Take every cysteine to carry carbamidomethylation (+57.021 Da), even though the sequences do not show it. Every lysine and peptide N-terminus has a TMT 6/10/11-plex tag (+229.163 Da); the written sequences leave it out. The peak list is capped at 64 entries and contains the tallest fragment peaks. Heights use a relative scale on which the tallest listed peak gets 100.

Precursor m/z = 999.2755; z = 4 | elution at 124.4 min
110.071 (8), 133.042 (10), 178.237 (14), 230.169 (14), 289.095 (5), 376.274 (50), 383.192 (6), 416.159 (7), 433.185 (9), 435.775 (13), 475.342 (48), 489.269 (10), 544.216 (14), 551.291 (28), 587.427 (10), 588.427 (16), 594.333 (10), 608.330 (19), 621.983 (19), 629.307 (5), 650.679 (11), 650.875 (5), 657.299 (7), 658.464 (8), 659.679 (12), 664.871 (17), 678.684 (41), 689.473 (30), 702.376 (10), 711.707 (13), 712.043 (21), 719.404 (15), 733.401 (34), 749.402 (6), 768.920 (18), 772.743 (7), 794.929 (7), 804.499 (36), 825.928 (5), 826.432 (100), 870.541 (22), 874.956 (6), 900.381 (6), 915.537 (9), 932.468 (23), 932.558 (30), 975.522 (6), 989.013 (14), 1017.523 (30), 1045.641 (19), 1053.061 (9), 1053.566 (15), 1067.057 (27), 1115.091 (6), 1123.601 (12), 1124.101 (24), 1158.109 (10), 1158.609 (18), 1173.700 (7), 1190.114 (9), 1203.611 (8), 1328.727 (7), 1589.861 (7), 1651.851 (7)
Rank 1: KAPDAGGCLHADPDLGVLCPTGCQLQDTLVK [0.99]
Modified residues: only the fixed ones
Formula: C163[13C]12H288N43[15N]3O53S3
Mass error: -0.0 ppm
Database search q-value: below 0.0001
Protein: Fibrinogen beta chain (FGB, A0ABI7Z0Z5)
Species: Felis catus
Stretches of unproven order: P3-D4, A5-C8, P20-C23
Assigned peaks:
110.071 → imm. H
133.042 → imm. C(cam)
230.169 → whole tag
289.095 → int. CQ
376.274 → y1+
383.192 → int. PDLG
416.159 → int. CPTG
435.775 → b4++
475.342 → y2+
489.269 → b10+++
544.216 → int. PTGCQ
551.291 → b12+++
587.427 → b1+
588.427 → y3+
608.330 → b8++
621.983 → b14+++
657.299 → int. PTGCQL
658.464 → b2+
659.679 → b15+++
664.871 → b9++
678.684 → b16+++
689.473 → y4+
711.707 → b17+++
712.043 → b17+++ isotope
733.401 → b10++
749.402 → b18+++
768.920 → b11++
794.929 → y12++
804.499 → y5+
826.432 → b12++
870.541 → b4+
874.956 → b13++
915.537 → y6-NH3+
932.468 → b14++
932.558 → y6+
989.013 → b15++
1017.523 → b16++
1045.641 → y7+
1067.057 → b17++
1115.091 → b18-NH3++
1123.601 → b18++
1124.101 → b18++ isotope
1173.700 → y8+
1203.611 → b19++
1328.727 → b9+
1651.851 → b12+

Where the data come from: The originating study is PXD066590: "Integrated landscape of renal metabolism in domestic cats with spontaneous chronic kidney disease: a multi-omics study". Source organism: Felis catus. The sample: material: kidney cortex. Proteins were proteolysed with trypsin. The instrument was Orbitrap Fusion Lumos.